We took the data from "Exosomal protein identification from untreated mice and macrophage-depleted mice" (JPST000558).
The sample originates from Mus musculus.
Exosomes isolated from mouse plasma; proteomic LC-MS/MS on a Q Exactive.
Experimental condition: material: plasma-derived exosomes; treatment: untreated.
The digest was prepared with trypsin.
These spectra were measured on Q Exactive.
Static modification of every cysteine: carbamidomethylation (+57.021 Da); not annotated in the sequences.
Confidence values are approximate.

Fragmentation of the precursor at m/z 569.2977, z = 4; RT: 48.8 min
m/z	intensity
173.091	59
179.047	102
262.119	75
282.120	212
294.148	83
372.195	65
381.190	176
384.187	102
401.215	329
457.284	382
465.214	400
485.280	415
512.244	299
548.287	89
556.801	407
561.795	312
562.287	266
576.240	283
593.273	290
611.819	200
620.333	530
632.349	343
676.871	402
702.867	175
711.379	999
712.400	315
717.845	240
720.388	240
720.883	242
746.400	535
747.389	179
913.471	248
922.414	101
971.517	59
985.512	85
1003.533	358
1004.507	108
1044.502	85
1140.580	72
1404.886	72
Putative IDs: {"ARGSIFNLGSHVLSLEQGNM[+15.9949]K": "99%"}
Calculated monoisotopic mass: 2273.1586 Da
Error: +1.3 ppm
Bonds covered: 12 of 20
Organism: Mus musculus
Residues whose order the peaks leave open: A1-S4, L8-S10, L15-E16, G18-N19, M20-K21
Peak annotations: b14-H2O^2 = 711.379, b7 = 746.400, b12^2 = 620.333, b5 = 485.280, b13^2 = 676.871, y4 = 465.214, a5 = 457.284, b10 = 1003.533, b6 = 632.349, y4-CH4SO = 401.215, b11-H2O^2 = 561.795, y5 = 593.273, y5-NH3 = 576.240, b11-NH3^2 = 562.287, b14^2 M+1 = 720.883, b14^2 = 720.388, internal-GSH = 282.120, b12-NH3^2 = 611.819, internal-GSHV = 381.190, y8 = 922.414, y15^3 = 548.287, b10-H2O = 985.512, y2 = 294.148, internal-FN = 262.119, b11 = 1140.580, b4 = 372.195, y9-CH4SO = 971.517